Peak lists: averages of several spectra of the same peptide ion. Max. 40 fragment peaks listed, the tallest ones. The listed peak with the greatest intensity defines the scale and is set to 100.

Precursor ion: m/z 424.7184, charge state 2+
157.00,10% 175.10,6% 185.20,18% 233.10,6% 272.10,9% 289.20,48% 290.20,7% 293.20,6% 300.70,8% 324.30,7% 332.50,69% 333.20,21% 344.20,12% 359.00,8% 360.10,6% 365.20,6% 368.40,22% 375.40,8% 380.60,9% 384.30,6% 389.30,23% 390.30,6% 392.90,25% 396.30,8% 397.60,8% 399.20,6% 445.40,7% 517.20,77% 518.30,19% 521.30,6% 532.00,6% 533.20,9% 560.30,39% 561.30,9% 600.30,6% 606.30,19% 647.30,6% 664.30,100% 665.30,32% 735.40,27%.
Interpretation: LAM[Oxidation]LDNR
Certainty: 0.99
Modifications: oxidation on M3
Elemental formula: C34H61N11O12S
Theoretical neutral mass: 847.4222 Da
Bonds covered: 6 of 6
Source protein: Adenylate cyclase (cyaA, P00936)
Protein positions: 365-371
Taxon: Escherichia coli
Residues whose order the peaks leave open: none
Ion assignments:
175.10  y1
289.20  y2
517.20  y4
664.30  y5
332.50  y5^2+
735.40  y6
368.40  y6^2+
185.20  b2
445.40  b4
560.30  b5
272.10  y2-17
647.30  y5-17
518.30  y4 M+1
561.30  b5 M+1
665.30  y5 M+1

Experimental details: Sample origin: Escherichia coli. Tandem mass spectra were obtained by CID. Low-resolution MS/MS; allow 0.5 m/z on fragment masses.